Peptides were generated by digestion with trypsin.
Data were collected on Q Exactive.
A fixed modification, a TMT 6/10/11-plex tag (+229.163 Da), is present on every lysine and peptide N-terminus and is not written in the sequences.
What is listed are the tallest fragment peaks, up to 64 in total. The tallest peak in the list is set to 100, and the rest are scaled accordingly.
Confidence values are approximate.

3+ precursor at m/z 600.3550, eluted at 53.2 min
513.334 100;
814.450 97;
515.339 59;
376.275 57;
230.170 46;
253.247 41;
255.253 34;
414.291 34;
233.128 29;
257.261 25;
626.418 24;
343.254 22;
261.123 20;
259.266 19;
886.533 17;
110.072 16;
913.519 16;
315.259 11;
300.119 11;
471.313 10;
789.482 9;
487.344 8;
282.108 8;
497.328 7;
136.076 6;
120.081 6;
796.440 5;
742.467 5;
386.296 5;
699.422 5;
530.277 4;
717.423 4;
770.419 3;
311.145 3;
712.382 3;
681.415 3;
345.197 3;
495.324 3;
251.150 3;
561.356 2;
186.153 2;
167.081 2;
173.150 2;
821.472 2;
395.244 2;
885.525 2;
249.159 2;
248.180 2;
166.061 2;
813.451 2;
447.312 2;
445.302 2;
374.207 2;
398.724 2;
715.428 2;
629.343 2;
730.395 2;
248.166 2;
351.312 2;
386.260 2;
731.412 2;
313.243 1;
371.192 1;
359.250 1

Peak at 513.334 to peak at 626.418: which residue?
The distance between the peaks is 113.084, which fits the residue mass of leucine or isoleucine (L/I), 113.084.

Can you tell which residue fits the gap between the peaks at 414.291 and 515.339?
For a gap of 101.048, the match is threonine (T), with residue mass 101.048.

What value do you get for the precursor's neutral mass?
The calculation (m/z − 1.00728) × 3 returns 1798.043 Da.

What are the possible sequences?
LATPSDVPYIHK
Confidence in the match: 0.99

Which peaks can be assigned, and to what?
513.334 [y2+], 814.450 [b6+], 515.339 [b3+], 376.275 [y1+], 230.170 [tag ion], 414.291 [b2+], 233.128 [PY-CO internal], 626.418 [y3+], 343.254 [b1+], 261.123 [PY internal], 886.533 [y5+], 110.072 [imm. H], 913.519 [b7+], 315.259 [a1+], 300.119 [PSD internal], 789.482 [y4+], 487.344 [a3+], 282.108 [PSD-H2O internal], 497.328 [b3-H2O+], 136.076 [imm. Y], 796.440 [b6-H2O+], 386.296 [a2+], 699.422 [b5+], 681.415 [b5-H2O+], 495.324 [y2-H2O+], 251.150 [IH internal], 395.244 [y4++], 885.525 [a7+], 374.207 [PYI internal], 359.250 [y1-NH3+]

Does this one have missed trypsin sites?
There are none.

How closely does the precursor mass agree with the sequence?
Calculated m/z 600.3538 implies an error of +2.1 ppm.